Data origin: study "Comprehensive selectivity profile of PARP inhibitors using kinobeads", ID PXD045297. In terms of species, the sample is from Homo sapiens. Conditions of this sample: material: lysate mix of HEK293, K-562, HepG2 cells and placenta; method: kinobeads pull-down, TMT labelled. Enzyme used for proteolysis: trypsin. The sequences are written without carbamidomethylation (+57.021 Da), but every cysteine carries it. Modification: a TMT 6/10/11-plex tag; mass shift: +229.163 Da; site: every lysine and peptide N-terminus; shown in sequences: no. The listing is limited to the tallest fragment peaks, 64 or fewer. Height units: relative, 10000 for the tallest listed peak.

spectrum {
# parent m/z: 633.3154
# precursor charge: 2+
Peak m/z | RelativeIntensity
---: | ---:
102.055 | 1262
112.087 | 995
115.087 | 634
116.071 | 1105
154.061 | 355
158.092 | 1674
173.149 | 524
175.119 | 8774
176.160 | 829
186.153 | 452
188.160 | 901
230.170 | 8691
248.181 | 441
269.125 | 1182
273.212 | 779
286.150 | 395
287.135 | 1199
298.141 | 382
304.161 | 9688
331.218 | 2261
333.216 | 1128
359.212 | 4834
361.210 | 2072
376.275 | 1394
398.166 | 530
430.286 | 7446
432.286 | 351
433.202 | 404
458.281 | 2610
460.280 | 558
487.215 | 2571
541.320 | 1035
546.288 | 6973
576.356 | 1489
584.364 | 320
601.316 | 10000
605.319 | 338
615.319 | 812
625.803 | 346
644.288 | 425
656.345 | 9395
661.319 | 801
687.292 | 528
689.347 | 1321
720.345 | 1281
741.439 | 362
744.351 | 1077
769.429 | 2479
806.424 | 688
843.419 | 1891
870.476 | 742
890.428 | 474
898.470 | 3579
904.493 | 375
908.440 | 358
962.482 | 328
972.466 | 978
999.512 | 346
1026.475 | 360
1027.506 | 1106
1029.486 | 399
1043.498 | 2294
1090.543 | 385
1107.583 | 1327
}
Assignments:
mz,ion
102.055,immonium E
112.087,immonium R-17
158.092,y1-17
175.119,y1
230.170,tag ion
286.150,y2-18
287.135,y2-17
304.161,y2
331.218,a1
359.212,b1
430.286,a2
433.202,y3
458.281,b2
541.320,b3-64
546.288,y4
601.316,precursor-64^2
605.319,b3
644.288,y5-17
656.345,b4-64
661.319,y5
720.345,b4
744.351,y6-64
769.429,b5-64
843.419,y7-64
898.470,b6-64
Best hit: EVM[Oxidation]DLEER 99%
Modified residues: oxidation on M3
Chemical formula: C49[13C]4H89N12[15N]O20S
Precursor error: -0.8 ppm
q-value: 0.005
Protein match: Mitogen-activated protein kinase 8 (MAPK8, P45983)
Position in protein: 359-366
Species: Homo sapiens
Neutral mass: 1264.616 Da
Order not fixed by the main ion series: none